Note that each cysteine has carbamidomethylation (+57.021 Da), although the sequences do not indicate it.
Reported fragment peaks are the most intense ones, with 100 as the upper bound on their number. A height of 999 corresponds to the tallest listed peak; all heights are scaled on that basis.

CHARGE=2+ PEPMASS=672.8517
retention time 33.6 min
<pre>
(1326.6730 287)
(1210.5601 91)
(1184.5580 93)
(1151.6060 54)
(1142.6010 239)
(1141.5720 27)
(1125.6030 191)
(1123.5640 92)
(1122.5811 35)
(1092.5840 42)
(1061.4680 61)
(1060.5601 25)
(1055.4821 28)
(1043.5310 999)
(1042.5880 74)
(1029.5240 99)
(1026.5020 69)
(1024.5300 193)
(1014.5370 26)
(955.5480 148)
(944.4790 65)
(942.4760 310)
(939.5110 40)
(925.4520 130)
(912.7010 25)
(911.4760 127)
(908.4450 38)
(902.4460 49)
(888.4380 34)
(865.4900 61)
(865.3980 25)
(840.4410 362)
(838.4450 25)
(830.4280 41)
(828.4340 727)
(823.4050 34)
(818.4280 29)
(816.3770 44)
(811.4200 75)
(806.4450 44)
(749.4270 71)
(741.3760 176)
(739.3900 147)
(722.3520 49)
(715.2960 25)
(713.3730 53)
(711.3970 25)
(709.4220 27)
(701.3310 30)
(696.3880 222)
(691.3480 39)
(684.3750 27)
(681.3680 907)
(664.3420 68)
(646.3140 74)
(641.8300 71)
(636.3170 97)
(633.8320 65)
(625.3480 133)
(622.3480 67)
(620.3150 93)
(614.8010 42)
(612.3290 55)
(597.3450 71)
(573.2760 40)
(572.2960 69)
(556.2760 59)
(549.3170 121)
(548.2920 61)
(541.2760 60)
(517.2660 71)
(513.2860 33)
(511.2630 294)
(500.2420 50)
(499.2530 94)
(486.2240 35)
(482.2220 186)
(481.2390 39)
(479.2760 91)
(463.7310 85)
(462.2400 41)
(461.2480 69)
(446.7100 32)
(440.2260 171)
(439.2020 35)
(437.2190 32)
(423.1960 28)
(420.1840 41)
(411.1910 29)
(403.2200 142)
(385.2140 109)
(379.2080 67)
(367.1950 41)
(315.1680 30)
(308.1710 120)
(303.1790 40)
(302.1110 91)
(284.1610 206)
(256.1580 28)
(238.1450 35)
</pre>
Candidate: TTVTNFGLAHVAN - very strong, 99%
Chemical formula: C59H93N17O19
Precursor error: +4.1 ppm
Explained intensity: 49%
Bonds covered: 7 of 12
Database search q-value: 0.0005
Termini: one end was not made by the enzyme
Peak labels: y10 1043.5310, y7 681.3680, y8 828.4340, y9 942.4760, y5 511.2630, y11 1142.6010, b3-H2O 284.1610, b10-H2O 1024.5300, y4 440.2260, b4 403.2200, y9-NH3 925.4520, int(AHV) 308.1710, b4-H2O 385.2140, b5-H2O 499.2530, y8-NH3 811.4200, b6-H2O 646.3140, b5 517.2660, y10-NH3 1026.5020, b6 664.3420, int(GLAH) 379.2080, b5-NH3 500.2420, b9-NH3 888.4380, int(VTN) 315.1680, y4-NH3 423.1960

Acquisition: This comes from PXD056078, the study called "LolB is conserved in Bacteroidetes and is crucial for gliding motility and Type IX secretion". The sample analysed here came from Flavobacterium johnsoniae. Outer membrane fractions of Flavobacterium johnsoniae wild type and lolA1 or lolB1 deletion strains grown in rich CYE medium were compared by label-free proteomics. The aim was to see which outer membrane proteins and lipoproteins, especially gliding and Type IX secretion components, depend on LolA1 and LolB1. Protease: trypsin. Instrument used: timsTOF Pro.